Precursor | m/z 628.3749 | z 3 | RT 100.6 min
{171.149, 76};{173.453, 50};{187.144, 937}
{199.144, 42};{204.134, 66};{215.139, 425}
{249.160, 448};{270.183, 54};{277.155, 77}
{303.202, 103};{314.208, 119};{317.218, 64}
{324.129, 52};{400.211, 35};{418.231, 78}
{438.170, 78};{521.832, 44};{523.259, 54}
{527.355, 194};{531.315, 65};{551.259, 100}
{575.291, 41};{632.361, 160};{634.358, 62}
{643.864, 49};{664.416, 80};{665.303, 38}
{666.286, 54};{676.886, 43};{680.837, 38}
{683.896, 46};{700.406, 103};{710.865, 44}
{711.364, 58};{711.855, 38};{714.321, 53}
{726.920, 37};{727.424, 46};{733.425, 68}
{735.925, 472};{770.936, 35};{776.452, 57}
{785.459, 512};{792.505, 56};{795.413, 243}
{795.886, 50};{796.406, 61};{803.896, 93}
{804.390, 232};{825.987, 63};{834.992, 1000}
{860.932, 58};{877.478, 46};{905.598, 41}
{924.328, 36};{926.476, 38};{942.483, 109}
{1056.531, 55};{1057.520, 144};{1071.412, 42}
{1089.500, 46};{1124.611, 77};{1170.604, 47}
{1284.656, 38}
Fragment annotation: y2 = 204.134; y3 = 317.218; y5 = 527.355; y6 = 664.416; y7 = 792.505; y8 = 905.598; y9^2 = 521.832; y11^2 = 643.864; y12^2 = 700.406; y13^2 = 735.925; y14^2 = 785.459; y15^2 = 834.992; b2 = 215.139; b3 = 314.208; y13-H2O^2 = 726.920; y14-H2O^2 = 776.452; y15-H2O^2 = 825.987; a2 = 187.144; VV-CO internal = 171.149; VV internal = 199.144; VVA internal = 270.183; y13-H2O^2 iso1 = 727.424
Proposed sequence: TIVVAIEDHIKHPLIGK [confident]
Modifications: none; Molecular formula: C87H147N23O23; Backbone bonds with an ion: 12 of 16; Neutral mass: 1882.103 Da; Order taken from the database: T1-I2, E7-D8, P13-L14, G16-K17
Another precursor seems to contribute: YIADHNINFYTIDGVK (3+, m/z 628.32): b2 = 277.155; y3 = 303.202; y4 = 418.231; y5 = 531.315; y6 = 632.361; b6 = 714.321; y9 = 1056.531

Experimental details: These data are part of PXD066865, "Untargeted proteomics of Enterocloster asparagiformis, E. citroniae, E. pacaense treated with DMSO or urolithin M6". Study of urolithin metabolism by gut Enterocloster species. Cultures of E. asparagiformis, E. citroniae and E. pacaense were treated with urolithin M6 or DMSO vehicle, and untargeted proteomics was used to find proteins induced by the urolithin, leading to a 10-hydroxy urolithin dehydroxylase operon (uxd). Sample details: material: cell lysate; treatment: vehicle (DMSO); time: 4 h. Digestion enzyme: trypsin. These spectra were measured on Orbitrap Fusion.